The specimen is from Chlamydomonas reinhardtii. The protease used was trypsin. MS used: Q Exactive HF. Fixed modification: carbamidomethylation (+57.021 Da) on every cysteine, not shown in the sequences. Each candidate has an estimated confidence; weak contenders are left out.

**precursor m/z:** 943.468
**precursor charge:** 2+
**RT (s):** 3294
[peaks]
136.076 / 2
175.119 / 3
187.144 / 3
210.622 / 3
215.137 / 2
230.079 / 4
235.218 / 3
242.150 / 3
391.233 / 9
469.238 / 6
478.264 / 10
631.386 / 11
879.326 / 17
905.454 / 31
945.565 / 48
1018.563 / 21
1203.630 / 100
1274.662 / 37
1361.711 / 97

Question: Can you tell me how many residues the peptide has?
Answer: Number of residues: 16.

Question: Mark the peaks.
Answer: 1203.630 -> y10, 1361.711 -> y12, 1274.662 -> y11, 905.454 -> y7, 1018.563 -> y8, 631.386 -> y5, 187.144 -> a2, 175.119 -> y1, 242.150 -> int(QI), 215.137 -> b2, 136.076 -> imm Y

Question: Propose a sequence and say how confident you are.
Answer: TLYM[+15.9949]SAGQINCPIVFR, confident, 99%

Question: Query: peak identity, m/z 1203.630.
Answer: Identity of m/z 1203.630: y10 - the last 10 residues (GQINCPIVFR), charge 1+.

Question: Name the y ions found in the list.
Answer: y1, y5, y7, y8, y10, y11 and y12.